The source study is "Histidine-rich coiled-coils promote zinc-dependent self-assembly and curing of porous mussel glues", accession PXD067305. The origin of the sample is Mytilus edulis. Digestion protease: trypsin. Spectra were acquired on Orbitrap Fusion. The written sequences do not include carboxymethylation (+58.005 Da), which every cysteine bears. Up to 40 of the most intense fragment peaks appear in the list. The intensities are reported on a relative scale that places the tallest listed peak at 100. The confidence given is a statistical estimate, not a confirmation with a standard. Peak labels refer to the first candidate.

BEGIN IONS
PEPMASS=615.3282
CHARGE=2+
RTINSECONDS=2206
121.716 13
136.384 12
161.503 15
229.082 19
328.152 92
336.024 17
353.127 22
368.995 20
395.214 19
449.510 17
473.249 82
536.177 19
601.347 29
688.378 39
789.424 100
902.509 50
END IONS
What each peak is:
- y5, 473.249
- y6 +K, 601.347
- y7 +S, 688.378
- y8 +T, 789.424
- y8++, 395.214
- y9 +L, 902.509
- b2 +[Acetyl]-AD, 229.082
- b3 +V, 328.152
Leading candidate: [Acetyl]-ADVLTSKPGSGR (confidence 99%)
Formula: C51H88N16O19; Monoisotopic mass: 1228.6412 Da; Backbone bonds with an ion: 6 of 11; Observed mass: 1228.642 Da; Residues the ladder does not order: A1-D2, P8-R12